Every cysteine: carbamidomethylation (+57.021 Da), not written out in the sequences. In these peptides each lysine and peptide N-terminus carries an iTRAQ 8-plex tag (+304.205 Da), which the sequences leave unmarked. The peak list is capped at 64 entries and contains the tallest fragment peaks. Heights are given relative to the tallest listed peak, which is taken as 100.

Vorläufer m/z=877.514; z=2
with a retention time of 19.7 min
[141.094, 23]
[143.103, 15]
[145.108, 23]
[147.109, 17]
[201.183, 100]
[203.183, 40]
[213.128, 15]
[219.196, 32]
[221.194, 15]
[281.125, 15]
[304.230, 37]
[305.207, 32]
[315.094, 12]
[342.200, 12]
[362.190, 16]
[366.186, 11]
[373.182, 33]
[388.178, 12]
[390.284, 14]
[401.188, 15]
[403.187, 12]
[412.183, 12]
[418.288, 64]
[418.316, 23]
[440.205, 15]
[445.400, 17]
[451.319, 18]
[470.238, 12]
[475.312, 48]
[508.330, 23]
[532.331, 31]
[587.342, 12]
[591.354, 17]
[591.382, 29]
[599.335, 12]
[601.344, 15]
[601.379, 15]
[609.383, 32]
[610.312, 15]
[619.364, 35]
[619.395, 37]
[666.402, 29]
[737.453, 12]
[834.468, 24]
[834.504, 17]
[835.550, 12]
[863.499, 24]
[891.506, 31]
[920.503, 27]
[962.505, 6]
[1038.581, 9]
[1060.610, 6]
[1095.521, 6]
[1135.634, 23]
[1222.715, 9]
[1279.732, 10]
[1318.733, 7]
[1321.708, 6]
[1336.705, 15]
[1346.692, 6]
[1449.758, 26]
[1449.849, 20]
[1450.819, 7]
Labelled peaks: 305.207 tag ion, 373.182 int. FGPA, 418.288 b1, 451.319 y1, 470.238 int. PFGPA, 475.312 b2, 508.330 y2, 532.331 b3, 591.382 y3-H2O, 609.383 y3, 619.364 b4, 666.402 y4, 737.453 y5, 834.504 y6, 863.499 b6, 891.506 y7, 920.503 b7, 1038.581 y8, 1135.634 y9, 1336.705 y12
Peptide call: LGGSPFGPAGTGK, confident
Modified residues: only the fixed ones
Monoisotopic mass: 1752.9984 Da
Cleavages seen: 12 of 12
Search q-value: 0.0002
Measured neutral mass: 1753.013 Da
Order taken from the database: none

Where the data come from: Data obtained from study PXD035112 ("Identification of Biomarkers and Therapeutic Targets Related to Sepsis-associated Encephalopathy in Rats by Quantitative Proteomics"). Organism: Rattus norvegicus. Digestion: trypsin. The mass spectrometer was TripleTOF 5600.